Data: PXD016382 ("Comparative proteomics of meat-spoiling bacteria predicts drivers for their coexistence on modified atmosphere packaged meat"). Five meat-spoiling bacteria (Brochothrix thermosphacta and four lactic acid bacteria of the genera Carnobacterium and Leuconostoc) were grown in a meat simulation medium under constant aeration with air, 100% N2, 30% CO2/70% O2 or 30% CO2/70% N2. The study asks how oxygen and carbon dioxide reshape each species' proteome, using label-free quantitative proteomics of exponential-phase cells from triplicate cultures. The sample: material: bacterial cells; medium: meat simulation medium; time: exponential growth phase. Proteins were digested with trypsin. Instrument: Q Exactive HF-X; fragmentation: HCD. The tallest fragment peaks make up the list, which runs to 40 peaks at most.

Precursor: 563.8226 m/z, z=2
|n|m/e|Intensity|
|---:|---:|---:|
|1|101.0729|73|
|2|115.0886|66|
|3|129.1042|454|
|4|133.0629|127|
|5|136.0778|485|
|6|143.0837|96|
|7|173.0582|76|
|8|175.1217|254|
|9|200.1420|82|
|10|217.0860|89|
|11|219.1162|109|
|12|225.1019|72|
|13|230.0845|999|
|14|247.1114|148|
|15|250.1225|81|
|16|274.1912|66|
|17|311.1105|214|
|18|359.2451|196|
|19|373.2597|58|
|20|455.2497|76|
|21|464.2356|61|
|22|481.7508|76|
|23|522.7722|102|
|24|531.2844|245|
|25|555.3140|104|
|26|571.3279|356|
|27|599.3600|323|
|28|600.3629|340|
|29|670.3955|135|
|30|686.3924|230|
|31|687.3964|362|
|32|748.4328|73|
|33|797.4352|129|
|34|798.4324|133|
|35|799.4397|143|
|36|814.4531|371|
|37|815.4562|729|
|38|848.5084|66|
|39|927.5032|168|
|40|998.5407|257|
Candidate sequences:
1) KAQEVPDAIR: 99%
PTMs: none | Elemental formula: C48H83N15O16 | Calculated mass: 1125.6142 Da | Precursor error: +14.6 ppm | Intensity explained: 22% | Bond coverage: 7 of 9 | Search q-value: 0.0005 | Species: Brochothrix thermosphacta | Order taken from the database: P6-D7, A8-I9
Interpreted peaks: y1 at 175.1217, y3 at 359.2451, y5 at 571.3279, y6 at 670.3955, y7 at 799.4397, y8 at 927.5032, y9 at 998.5407, b2 at 200.1420, y8-H2O^2 at 455.2497, precursor-NH3^2 at 555.3140, imm Q at 101.0729